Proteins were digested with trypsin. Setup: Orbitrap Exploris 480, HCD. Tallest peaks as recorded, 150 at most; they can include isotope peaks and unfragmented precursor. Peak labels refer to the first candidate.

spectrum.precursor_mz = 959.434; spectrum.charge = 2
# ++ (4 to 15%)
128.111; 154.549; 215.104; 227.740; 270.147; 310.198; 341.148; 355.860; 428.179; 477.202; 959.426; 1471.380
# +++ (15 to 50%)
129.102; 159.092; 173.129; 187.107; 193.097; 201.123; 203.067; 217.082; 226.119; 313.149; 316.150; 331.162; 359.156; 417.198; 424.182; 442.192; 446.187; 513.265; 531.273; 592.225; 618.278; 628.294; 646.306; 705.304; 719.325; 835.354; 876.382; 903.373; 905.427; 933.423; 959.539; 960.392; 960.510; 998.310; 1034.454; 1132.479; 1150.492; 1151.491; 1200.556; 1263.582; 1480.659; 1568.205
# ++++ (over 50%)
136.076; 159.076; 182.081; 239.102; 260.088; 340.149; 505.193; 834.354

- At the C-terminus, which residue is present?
  Residue: tyrosine (Y).

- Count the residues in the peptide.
  Residue count: 18.

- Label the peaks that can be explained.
    182.081 y1 +Y
  239.102 y2 +G
  340.149 y3 +T
  203.067 b2 +SD
  260.088 b3 +G
  359.156 b4 +V
  446.187 b5 +S
  646.306 b7 +LS
  1150.492 b11
  1263.582 b12 +I
  428.179 b5-H2O
  628.294 b7-H2O
  1132.479 b11-H2O
  331.162 a4
  316.150 internal-TDV
  417.198 internal-TDVT
  505.193 internal-PDEY
  618.278 internal-PDEYI
  719.325 internal-PDEYIT
  136.076 Y immonium
  1151.491 b11 isotope

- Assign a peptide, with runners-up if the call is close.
  SDGVSLSPDEYITDVTGY
Reliability: firm, 99%

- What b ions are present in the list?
  b2, b3, b4, b5, b7, b11 and b12.

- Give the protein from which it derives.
  Jacalin-type lectin domain-containing protein (HID58_002894, A0ABQ8ENJ6, Brassica napus), residues 50 to 67; the same sequence is also encoded elsewhere (other genes: 5).

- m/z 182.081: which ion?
  m/z 182.081 is due to y1, that is, the last residue (Y), charge 1+.

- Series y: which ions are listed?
  y1, y2 and y3.